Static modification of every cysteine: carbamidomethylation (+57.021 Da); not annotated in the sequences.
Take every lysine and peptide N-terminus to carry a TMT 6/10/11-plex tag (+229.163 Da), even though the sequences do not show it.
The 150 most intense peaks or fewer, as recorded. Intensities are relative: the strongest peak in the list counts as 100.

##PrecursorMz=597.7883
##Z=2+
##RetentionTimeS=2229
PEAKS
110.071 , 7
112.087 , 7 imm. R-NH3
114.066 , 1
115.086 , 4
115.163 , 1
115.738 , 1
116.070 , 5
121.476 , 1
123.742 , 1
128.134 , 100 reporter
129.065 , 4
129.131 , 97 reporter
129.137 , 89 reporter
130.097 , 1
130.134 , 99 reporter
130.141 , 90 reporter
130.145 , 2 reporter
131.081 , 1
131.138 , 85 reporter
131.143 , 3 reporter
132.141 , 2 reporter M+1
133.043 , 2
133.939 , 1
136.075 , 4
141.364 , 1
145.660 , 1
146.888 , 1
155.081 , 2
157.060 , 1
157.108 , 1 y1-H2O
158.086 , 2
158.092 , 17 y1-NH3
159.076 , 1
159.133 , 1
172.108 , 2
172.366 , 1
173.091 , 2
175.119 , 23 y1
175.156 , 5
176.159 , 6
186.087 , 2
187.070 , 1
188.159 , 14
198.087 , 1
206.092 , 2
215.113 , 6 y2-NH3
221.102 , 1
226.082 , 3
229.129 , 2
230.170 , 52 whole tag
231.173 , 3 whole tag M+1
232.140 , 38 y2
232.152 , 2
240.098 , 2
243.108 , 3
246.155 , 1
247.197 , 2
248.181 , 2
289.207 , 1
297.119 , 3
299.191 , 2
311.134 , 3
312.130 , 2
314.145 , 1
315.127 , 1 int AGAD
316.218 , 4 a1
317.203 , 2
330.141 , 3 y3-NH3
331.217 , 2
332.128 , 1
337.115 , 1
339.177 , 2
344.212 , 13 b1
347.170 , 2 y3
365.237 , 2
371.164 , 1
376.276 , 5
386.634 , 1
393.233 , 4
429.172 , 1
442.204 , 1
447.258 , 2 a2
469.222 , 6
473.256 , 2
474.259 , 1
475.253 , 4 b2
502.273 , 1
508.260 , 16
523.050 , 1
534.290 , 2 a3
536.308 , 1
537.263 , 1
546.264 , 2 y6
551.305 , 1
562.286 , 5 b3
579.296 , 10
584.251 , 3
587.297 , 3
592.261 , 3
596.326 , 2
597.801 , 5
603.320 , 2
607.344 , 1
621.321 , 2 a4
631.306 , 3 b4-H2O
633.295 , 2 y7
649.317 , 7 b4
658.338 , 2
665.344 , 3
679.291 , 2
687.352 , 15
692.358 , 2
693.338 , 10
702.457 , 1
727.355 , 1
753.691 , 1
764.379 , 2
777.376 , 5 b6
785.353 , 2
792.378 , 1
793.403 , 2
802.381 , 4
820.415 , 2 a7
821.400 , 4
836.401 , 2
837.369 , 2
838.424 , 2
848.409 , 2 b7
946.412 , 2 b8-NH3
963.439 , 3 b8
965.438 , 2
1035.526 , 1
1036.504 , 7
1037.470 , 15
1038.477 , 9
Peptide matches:
1. NMSSAGADGR | 99%
Elemental formula: C43[13C]4H80N15[15N]O18S | Theoretical neutral mass: 1193.5662 Da | Error: -3.5 ppm | Intensity explained: 73% | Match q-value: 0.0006 | From protein: Plakophilin-2 (PKP2, Q99959) | Measured neutral mass: 1193.562 Da

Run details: The sample under study is from Homo sapiens. Sample conditions: strain: KKU-213; material: biliary tract cancer cells; extract: whole proteome. Proteolysis: trypsin. Spectra from Q Exactive.